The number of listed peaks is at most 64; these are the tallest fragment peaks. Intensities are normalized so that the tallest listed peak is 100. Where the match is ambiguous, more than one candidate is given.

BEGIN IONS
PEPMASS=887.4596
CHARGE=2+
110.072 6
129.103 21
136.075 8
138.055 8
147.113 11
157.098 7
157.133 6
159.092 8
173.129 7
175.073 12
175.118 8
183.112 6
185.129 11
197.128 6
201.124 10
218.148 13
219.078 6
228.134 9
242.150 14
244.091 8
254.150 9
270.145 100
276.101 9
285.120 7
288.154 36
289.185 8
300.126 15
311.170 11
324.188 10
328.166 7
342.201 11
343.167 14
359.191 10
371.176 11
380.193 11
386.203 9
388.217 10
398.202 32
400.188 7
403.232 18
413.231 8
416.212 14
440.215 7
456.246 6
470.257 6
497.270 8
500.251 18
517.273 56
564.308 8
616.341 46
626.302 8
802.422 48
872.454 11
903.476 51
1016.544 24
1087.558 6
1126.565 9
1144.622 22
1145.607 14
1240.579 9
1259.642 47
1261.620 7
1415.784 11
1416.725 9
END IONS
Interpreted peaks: 147.11 = y1, 218.15 = y2, 289.19 = y3, 403.23 = y4, 517.27 = y5, 616.34 = y6, 802.42 = y7, 903.48 = y8, 1016.54 = y9, 1144.62 = y11, 1259.64 = y12, 175.07 = b2, 288.15 = b3, 359.19 = b4, 416.21 = b5, 129.10 = y1-H2O, 201.12 = y2-NH3, 386.20 = y4-NH3, 500.25 = y5-NH3, 270.15 = b3-H2O, 398.20 = b5-H2O, 497.27 = b6-H2O, 388.22 = a5, 157.10 = int. GV, 157.13 = int. LA-CO, 185.13 = int. LA, 228.13 = int. AGV, 242.15 = int. LAG, 244.09 = int. DGA, 159.09 = Imm-W
Putative peptide: SSLAGVDGALTWVNNAAK (0.99)
Formula: C77H124N22O26
Precursor mass error: -0.6 ppm
Intensity explained: 70%
Backbone bonds with an ion: 15 of 17
Observed mass: 1772.905 Da

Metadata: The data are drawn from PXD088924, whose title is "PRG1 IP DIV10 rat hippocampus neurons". Sample: Rattus norvegicus. Conditions of this sample: material: primary hippocampal neurons, immunoprecipitate; time: 10 days in vitro. Proteolytic enzyme: trypsin. The peptides were measured on Q Exactive HF-X. Fragments with a clear isotope pattern were recalculated as singly charged ions.